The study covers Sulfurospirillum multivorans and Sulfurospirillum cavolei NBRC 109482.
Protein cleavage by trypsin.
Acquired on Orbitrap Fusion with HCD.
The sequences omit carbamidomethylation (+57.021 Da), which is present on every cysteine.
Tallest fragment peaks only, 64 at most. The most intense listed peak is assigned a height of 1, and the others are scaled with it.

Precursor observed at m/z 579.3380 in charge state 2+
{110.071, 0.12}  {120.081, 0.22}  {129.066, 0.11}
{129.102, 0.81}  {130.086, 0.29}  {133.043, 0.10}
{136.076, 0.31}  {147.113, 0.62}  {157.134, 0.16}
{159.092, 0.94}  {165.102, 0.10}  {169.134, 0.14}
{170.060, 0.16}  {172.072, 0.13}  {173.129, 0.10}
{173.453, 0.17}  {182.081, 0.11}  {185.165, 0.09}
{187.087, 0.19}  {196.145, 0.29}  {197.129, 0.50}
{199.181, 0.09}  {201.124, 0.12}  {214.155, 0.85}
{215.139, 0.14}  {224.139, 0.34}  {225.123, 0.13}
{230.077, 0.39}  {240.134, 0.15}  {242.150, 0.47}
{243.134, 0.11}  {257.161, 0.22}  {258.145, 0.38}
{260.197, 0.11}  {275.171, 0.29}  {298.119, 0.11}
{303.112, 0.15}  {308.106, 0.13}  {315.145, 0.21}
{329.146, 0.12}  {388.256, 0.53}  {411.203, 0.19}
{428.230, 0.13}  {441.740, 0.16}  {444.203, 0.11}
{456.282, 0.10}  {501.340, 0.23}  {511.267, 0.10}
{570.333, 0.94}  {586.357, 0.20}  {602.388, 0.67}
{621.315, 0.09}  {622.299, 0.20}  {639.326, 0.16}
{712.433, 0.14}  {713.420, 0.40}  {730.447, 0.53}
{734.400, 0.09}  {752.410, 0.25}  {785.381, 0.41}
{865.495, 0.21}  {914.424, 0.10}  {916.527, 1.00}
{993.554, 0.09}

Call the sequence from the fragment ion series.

Converting the precursor at m/z 579.3380 (2+) to neutral mass gives 1156.661 Da.

The y series is read from the C-terminus and starts from water plus a proton (19.018):
y1 147.113: +128.095 = K
y2 275.171: +128.058 = Q
y3 388.256: +113.085 = L/I
y4 501.340: +113.084 = L/I
y5 602.388: +101.048 = T
y6 730.447: +128.059 = Q
y7 916.527: +186.080 = W
The last y ion falls 241.14 short of MH+, which corresponds to a gap that fits L/I + Q (order open)

Here is the b series, read from the N-terminus and starting from a proton (1.007):
b2 242.150: +241.143 = a gap that fits L/I + Q (order open)
b3 428.230: +186.080 = W

The steps fix <241.143>WQTLLQK, where a mass stands for residues that they leave open. Mass does not tell L from I, so L stands for either.

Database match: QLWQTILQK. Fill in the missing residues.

241.143 Da is QL, whose residues add up to 241.143.
Peptide mass: 1156.660 Da (calculated).

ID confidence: firm
Explained peaks:
| m/z | ion |
|---|---|
| 129.102 | y(1)-H2O |
| 130.086 | y(1)-NH3 |
| 147.113 | y(1) |
| 159.092 | imm(W) |
| 197.129 | internal-TI-H2O |
| 214.155 | a(2) |
| 215.139 | internal-TI |
| 224.139 | b(2)-H2O |
| 225.123 | b(2)-NH3 |
| 242.150 | b(2) |
| 257.161 | y(2)-H2O |
| 258.145 | y(2)-NH3 |
| 275.171 | y(2) |
| 315.145 | internal-WQ |
| 388.256 | y(3) |
| 411.203 | b(3)-NH3 |
| 428.230 | b(3) |
| 456.282 | internal-QTIL |
| 501.340 | y(4) |
| 570.333 | precursor-H2O^2 |
| 602.388 | y(5) |
| 639.326 | b(5)-H2O |
| 712.433 | y(6)-H2O |
| 713.420 | y(6)-NH3 |
| 730.447 | y(6) |
| 752.410 | b(6)-H2O |
| 865.495 | b(7)-H2O |
| 916.527 | y(7) |
| 993.554 | b(8)-H2O |